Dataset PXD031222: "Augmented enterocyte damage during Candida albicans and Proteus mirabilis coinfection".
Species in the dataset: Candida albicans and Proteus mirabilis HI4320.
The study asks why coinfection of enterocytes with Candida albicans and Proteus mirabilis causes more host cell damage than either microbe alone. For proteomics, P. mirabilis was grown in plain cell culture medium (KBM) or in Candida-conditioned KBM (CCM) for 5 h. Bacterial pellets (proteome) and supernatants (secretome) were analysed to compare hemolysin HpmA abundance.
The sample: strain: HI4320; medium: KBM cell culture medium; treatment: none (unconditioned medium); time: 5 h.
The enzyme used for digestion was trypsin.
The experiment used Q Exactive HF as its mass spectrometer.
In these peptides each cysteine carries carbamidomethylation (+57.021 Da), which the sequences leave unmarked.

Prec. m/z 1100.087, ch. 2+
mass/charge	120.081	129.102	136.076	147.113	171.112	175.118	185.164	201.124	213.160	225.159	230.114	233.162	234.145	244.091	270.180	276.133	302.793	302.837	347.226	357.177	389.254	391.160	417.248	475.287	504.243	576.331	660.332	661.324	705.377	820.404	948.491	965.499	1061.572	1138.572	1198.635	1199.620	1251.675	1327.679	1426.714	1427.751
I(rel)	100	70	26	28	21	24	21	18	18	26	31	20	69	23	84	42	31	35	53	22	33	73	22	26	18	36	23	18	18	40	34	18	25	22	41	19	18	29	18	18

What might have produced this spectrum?
VGIFQDLVEHLKDETQLSK - firm, 99%

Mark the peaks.
120.081 imm F; 270.180 b3; 391.160 FQD internal; 129.102 a2; 234.145 y2; 347.226 y3; 276.133 FQ internal; 1198.635 y10; 820.404 y7; 576.331 y5; 948.491 y8; 389.254 a4; 230.114 TQ internal; 1327.679 y11; 147.113 y1; 475.287 y4; 1061.572 y9; 244.091 QD internal; 660.332 b6; 1138.572 b10; 357.177 QDL internal; 417.248 b4; 171.112 GI internal; 185.164 LV-CO internal; 965.499 y16²⁺; 213.160 LV internal; 705.377 y6; 504.243 IFQD internal; 201.124 LS internal; 1251.675 b11

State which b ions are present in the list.
b3, b4, b6, b10 and b11.

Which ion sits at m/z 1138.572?
mz=1138.572; ion=b10; description=the first 10 residues (VGIFQDLVEH), charge 1+